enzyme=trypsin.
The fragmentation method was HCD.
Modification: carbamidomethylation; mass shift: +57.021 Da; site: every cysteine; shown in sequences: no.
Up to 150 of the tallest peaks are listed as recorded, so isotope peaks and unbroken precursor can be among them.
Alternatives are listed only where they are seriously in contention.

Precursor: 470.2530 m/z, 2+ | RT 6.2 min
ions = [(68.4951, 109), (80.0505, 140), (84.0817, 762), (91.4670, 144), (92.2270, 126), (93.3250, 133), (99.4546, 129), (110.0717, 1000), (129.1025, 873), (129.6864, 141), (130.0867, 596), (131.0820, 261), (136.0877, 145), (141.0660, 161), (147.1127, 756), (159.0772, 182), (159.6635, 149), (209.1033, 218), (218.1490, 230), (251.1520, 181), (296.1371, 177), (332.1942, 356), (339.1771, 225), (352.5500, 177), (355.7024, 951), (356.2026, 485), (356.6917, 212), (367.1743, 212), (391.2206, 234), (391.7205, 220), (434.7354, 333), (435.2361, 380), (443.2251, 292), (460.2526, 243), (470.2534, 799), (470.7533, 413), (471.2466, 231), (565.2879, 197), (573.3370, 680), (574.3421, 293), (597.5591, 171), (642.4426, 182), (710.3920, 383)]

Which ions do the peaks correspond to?
147.11 y1 +K
218.15 y2 +A
332.19 y4 +GG
460.25 y5 +Q
573.34 y6 +L
710.39 y7 +H
355.70 y7^2
391.22 y8^2 +A
434.74 y9^2 +S
159.08 b2 +AS
367.17 b4 +AH
129.10 y1-18
130.09 y1-17
443.23 y5-17
141.07 b2-18
131.08 a2
339.18 a4
470.25 precursor^2
209.10 int AH
251.15 int HL
296.14 int SAH
84.08 K-17 immonium
110.07 H immonium
356.20 y7^2 M+1
391.72 y8^2 M+1
470.75 precursor^2 M+1
574.34 y6 M+1

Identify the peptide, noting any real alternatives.
ASAHLQGGAK
Reliability: 0.99